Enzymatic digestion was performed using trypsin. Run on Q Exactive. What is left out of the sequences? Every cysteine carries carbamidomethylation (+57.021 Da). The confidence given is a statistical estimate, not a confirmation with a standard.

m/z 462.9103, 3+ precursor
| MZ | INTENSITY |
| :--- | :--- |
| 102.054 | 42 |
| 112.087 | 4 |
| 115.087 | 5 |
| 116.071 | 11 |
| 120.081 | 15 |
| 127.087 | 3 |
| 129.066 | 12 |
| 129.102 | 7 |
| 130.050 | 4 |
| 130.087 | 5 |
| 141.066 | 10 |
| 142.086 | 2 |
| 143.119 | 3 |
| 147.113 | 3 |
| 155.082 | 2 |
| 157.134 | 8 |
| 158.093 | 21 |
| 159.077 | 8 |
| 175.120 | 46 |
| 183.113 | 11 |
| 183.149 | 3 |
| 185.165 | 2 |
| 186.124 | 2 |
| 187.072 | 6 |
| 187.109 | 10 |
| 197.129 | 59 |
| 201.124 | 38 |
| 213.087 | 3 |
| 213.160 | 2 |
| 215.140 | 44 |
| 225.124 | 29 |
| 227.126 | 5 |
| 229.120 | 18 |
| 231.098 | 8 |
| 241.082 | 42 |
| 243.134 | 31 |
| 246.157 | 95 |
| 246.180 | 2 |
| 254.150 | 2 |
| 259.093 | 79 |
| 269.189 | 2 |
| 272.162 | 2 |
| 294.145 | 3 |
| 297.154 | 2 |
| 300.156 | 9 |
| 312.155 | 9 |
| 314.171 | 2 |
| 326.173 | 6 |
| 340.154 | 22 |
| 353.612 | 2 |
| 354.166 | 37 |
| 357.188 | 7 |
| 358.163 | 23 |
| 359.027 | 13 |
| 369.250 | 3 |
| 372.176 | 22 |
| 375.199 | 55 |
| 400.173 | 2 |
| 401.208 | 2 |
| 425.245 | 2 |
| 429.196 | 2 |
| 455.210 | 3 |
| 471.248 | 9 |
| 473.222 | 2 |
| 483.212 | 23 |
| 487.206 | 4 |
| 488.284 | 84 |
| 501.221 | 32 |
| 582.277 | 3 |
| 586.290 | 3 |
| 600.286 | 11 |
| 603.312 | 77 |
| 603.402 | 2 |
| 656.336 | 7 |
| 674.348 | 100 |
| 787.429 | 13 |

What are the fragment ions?
175.120 -> y(1), 246.157 -> y(2), 375.199 -> y(3), 488.284 -> y(4), 603.312 -> y(5), 674.348 -> y(6), 787.429 -> y(7), 243.134 -> b(2), 372.176 -> b(3), 501.221 -> b(4), 600.286 -> b(5), 158.093 -> y(1)-NH3, 357.188 -> y(3)-H2O, 586.290 -> y(5)-NH3, 656.336 -> y(6)-H2O, 225.124 -> b(2)-H2O, 354.166 -> b(3)-H2O, 483.212 -> b(4)-H2O, 582.277 -> b(5)-H2O, 102.054 -> a(1), 215.140 -> a(2), 473.222 -> a(4), 159.077 -> internal AD-CO, 185.165 -> internal VI-CO, 187.072 -> internal AD, 201.124 -> internal EV-CO, 213.160 -> internal VI, 229.120 -> internal EV, 231.098 -> internal EE-CO, 241.082 -> internal EE-H2O, 259.093 -> internal EE, 300.156 -> internal IAD, 314.171 -> internal LEA, 358.163 -> internal EEV, 429.196 -> internal ADLE, 471.248 -> internal IEEV, 112.087 -> imm R-NH3

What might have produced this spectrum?
EIEEVIADLEAR
Assignment confidence: 99%